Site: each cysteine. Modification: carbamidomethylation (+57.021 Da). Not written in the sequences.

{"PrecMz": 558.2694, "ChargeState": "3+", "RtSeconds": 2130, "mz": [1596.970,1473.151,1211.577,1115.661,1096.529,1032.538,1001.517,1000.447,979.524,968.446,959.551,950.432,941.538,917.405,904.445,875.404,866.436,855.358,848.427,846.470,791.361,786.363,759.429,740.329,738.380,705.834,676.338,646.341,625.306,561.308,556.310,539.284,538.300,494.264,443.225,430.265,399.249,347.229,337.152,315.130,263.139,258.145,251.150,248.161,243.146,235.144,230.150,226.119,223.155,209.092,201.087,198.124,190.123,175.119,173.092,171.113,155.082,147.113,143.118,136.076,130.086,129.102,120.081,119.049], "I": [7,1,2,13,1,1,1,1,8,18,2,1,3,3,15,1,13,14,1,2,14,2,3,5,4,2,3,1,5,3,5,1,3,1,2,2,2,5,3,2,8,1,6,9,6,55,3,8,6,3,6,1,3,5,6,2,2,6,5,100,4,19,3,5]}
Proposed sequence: YVAENKLDDMM[Oxidation]VTK (0.95) or YVAENKLDDM[Oxidation]MVTK (0.05)
These differ only in where the modification sits.
PTMs: oxidation on M11
Calculated monoisotopic mass: 1671.7848 Da
Mass error: +0.9 ppm
Intensity explained: 72%
Bonds covered: 10 of 13
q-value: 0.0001
Protein: Sm 20.8 (Sm 20.8, P91804)
Position in protein: 27-40
Residues whose order the peaks leave open: Y1-V2, A3-N5
Fragment ions for the first candidate: 129.102 y1-H2O; 130.086 y1-NH3; 136.076 immonium Y; 143.118 VA-CO internal; 147.113 y1; 171.113 VA internal; 173.092 AE-CO internal; 201.087 AE internal; 230.150 y2-H2O; 235.144 a2; 243.146 NK internal; 248.161 y2; 263.139 b2; 315.130 AEN internal; 347.229 y3; 430.265 y4-CH4SO; 443.225 AENK internal; 494.264 y4; 561.308 y5-CH4SO; 625.306 y5; 676.338 y6-CH4SO; 705.834 y12++; 740.329 y6; 791.361 y7-CH4SO; 855.358 y7; 904.445 y8-CH4SO; 950.432 y8-H2O; 968.446 y8; 1032.538 y9-CH4SO; 1096.529 y9

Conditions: The specimen is from Schistosoma mansoni. The sample: material: esophageal fragment; time: adult, 45 days after mouse infection. Peptides were produced with trypsin as the protease.